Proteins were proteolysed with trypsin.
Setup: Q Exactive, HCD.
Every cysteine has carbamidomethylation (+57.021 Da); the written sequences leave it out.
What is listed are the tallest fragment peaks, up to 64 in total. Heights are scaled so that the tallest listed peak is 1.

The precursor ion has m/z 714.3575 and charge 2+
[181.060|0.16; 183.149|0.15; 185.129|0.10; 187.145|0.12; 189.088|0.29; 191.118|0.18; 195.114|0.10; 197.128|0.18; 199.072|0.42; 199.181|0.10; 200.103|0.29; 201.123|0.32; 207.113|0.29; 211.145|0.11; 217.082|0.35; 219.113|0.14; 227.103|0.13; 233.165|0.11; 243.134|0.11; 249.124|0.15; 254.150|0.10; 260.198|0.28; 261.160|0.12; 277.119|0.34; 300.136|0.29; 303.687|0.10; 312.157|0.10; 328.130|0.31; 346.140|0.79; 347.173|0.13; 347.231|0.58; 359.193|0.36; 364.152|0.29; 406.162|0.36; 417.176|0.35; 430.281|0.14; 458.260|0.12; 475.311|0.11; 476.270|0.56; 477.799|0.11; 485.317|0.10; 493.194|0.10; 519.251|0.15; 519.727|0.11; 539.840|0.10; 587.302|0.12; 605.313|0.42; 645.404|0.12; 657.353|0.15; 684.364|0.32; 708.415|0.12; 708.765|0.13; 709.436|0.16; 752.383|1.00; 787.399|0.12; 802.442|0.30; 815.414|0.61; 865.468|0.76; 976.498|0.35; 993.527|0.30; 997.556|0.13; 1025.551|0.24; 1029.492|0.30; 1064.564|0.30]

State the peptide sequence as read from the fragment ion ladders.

The precursor ion at m/z 714.3575 carries charge 2+, so its neutral mass is 1426.700 Da.

The y ions, taken from the C-terminus, build up from water plus a proton (19.018):
y2 260.198: +241.180 = a gap that could be K + L/I
y3 347.231: +87.033 = S
y4 476.270: +129.039 = E
y5 605.313: +129.043 = E
y6 752.383: +147.070 = F
y7 865.468: +113.085 = L/I
y8 993.527: +128.059 = Q
y9 1064.564: +71.037 = A
Delta mass, final y ion to intact peptide (MH+): 363.14 = an unresolved gap

From a start of one proton (1.007), the b ions read from the N-terminal end:
b2 217.082: +216.075 = a gap that could be D + T, or E + S
b3 364.152: +147.070 = F

These singly charged ions give only part of the sequence: [216.075]FAQLFEES[241.180]. L = Leu or Ile.

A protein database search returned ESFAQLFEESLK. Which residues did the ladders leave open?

216.075 Da is ES, whose residues add up to 216.075.
241.180 Da is LK, whose residues add up to 241.179.
The peptide's calculated mass is 1426.698 Da.

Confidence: 99%
Interpreted peaks:
- y2, 260.198
- y3, 347.231
- y4, 476.270
- y5, 605.313
- y6, 752.383
- y7, 865.468
- y8, 993.527
- y9, 1064.564
- b2, 217.082
- b3, 364.152
- y4-H2O, 458.260
- y5-H2O, 587.302
- y8-NH3, 976.498
- b2-H2O, 199.072
- b3-H2O, 346.140
- b4-H2O, 417.176
- a2, 189.088
- FA-CO internal, 191.118
- AQ internal, 200.103
- SL internal, 201.123
- FA internal, 219.113
- LF-CO internal, 233.165
- FE-CO internal, 249.124
- LF internal, 261.160
- FE internal, 277.119
- FAQ internal, 347.173
- FEE internal, 406.162
- FEES internal, 493.194